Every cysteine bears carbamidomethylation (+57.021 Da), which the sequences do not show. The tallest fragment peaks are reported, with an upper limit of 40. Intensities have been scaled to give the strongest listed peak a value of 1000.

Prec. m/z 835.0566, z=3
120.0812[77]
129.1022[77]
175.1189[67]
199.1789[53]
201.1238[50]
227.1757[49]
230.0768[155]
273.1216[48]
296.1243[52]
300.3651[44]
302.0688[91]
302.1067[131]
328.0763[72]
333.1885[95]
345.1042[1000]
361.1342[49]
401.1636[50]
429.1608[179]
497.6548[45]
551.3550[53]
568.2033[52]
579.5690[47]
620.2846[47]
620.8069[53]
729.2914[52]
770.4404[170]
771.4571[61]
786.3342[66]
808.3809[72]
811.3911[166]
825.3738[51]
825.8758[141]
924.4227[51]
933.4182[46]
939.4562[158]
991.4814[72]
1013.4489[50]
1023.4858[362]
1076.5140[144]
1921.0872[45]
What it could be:
1. DNDLPTDSPYM[+15.9949]ATGTLEDYKLK, probability 0.60
Measured neutral mass: 2502.148 Da
Interpreted peaks:
120.0812[77] [?]
129.1022[77] [y1-H2O]
175.1189[67] [?]
199.1789[53] [?]
201.1238[50] [?]
227.1757[49] [?]
230.0768[155] [b2]
273.1216[48] [?]
296.1243[52] [?]
300.3651[44] [?]
302.0688[91] [?]
302.1067[131] [?]
328.0763[72] [b3-NH3]
333.1885[95] [?]
345.1042[1000] [b3]
361.1342[49] [?]
401.1636[50] [int(PTDS)]
429.1608[179] [?]
497.6548[45] [?]
551.3550[53] [y4]
568.2033[52] [?]
579.5690[47] [?]
620.2846[47] [?]
620.8069[53] [?]
729.2914[52] [?]
770.4404[170] [?]
771.4571[61] [?]
786.3342[66] [?]
808.3809[72] [?]
811.3911[166] [?]
825.3738[51] [?]
825.8758[141] [?]
924.4227[51] [?]
933.4182[46] [?]
939.4562[158] [?]
991.4814[72] [?]
1013.4489[50] [?]
1023.4858[362] [y18^2+]
1076.5140[144] [?]
1921.0872[45] [?]

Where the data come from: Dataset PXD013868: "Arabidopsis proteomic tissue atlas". Species sampled: Arabidopsis thaliana. Sample details: strain: Columbia-0; genotype: wild type. The peptides result from digestion with trypsin. Mass spectrometer Q Exactive HF, fragmentation HCD.